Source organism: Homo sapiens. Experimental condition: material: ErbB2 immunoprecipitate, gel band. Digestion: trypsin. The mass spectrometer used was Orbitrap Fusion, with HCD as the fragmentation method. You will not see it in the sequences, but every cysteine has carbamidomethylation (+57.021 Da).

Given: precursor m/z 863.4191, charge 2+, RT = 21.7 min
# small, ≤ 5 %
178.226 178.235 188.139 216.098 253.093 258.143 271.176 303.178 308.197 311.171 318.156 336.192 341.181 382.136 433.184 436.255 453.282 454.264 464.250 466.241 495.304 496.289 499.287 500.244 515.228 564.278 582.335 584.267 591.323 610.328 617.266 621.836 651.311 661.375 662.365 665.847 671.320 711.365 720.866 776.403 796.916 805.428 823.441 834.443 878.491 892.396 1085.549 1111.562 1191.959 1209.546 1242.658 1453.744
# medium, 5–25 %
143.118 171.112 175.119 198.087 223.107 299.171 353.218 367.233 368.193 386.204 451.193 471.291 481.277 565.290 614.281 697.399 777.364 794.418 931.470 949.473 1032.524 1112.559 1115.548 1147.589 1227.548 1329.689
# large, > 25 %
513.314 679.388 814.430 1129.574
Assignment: GLQSLPTHDPS(+79.97)PLQR
How sure: secure, 99%
Chemical formula: C71H117N22O26P | Theoretical neutral mass: 1724.8247 Da | Precursor mass error: -0.6 ppm | Intensity explained: 65% | Bonds covered: 10 of 14 | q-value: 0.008 | Protein match: Receptor tyrosine-protein kinase erbB-2 (ERBB2, P04626) | Taxon: Homo sapiens | Neutral mass: 1724.824 Da | Residues the ladder does not order: G1-L2, P6-T7, P10-S11, P12-L13
Ions assigned: 143.118 = a(2), 171.112 = b(2), 175.119 = y(1), 198.087 = internal-QS-H2O, 216.098 = internal-QS, 253.093 = internal-HD, 271.176 = a(3), 299.171 = b(3), 303.178 = y(2), 368.193 = b(4)-H2O, 386.204 = b(4), 451.193 = internal-PTHD, 471.291 = a(5), 481.277 = b(5)-H2O, 495.304 = y(4)-H2O, 496.289 = y(4)-NH3, 499.287 = b(5), 513.314 = y(4), 515.228 = y(8)++, 565.290 = y(10)-H3PO4++, 582.335 = y(5)-H3PO4, 614.281 = y(10)++, 621.836 = y(11)-H3PO4++, 777.364 = y(6), 794.418 = y(7)-H3PO4, 814.430 = precursor-H3PO4++, 834.443 = b(8), 892.396 = y(7), 931.470 = b(9)-H2O, 949.473 = b(9), 1032.524 = y(9)-H3PO4, 1115.548 = b(11)-H3PO4, 1129.574 = y(10)-H3PO4, 1209.546 = y(10)-H2O, 1227.548 = y(10), 1242.658 = y(11)-H3PO4, 1329.689 = y(12)-H3PO4, 1453.744 = b(14)-H3PO4